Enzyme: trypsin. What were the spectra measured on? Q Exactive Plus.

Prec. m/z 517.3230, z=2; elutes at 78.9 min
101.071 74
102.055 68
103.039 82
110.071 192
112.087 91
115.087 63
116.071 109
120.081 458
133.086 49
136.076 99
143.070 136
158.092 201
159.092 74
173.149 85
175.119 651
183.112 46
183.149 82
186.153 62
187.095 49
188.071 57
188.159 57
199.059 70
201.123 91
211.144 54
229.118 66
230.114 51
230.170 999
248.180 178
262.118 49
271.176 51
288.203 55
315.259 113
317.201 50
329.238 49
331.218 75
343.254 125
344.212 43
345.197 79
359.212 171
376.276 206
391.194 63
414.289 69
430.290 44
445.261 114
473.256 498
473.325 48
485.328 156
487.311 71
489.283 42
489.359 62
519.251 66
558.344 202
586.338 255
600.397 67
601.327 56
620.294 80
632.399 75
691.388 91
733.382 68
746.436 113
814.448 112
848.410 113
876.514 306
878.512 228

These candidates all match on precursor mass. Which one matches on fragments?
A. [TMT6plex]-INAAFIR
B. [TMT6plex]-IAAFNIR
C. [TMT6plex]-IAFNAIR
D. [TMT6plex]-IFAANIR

[TMT6plex]-IAAFNIR, option B.

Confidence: high, 99%
Annotation: 112.087 imm R-NH3; 120.081 imm F; 158.092 y1-NH3; 175.119 y1; 230.170 cleaved tag; 271.176 y2-NH3; 288.203 y2; 315.259 a1; 343.254 b1; 414.289 b2; 485.328 b3; 632.399 b4; 691.388 y6; 746.436 b5